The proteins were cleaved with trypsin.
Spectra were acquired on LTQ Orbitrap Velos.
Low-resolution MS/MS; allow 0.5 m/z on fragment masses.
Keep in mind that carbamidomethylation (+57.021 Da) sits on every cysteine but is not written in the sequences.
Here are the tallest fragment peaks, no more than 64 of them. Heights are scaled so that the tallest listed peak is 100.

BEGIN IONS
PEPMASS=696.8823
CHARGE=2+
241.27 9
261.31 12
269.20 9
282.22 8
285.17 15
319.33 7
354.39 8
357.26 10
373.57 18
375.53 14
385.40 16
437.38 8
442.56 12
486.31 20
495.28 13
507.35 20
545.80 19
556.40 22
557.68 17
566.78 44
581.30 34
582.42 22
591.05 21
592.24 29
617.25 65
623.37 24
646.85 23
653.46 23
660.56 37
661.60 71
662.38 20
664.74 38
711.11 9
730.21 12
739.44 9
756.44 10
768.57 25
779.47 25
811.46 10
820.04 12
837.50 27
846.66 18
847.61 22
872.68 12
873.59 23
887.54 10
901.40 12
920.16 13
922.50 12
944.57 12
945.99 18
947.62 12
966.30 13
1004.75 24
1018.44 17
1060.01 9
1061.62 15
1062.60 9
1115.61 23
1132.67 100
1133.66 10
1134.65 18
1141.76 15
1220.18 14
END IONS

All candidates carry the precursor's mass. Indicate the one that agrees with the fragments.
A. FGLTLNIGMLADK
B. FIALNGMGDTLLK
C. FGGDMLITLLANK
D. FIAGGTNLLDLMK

FIAGGTNLLDLMK, listed as D.

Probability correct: 0.99
Peaks accounted for:
261.31 → b2+
566.78 → y11++
661.60 → b7+
756.44 → b8-H2O+
846.66 → y7+
887.54 → b9+
947.62 → y8+
1004.75 → y9+
1061.62 → y10+
1062.60 → y10+ iso1
1115.61 → b11+ or y11-NH3+
1132.67 → y11+
1133.66 → y11+ iso1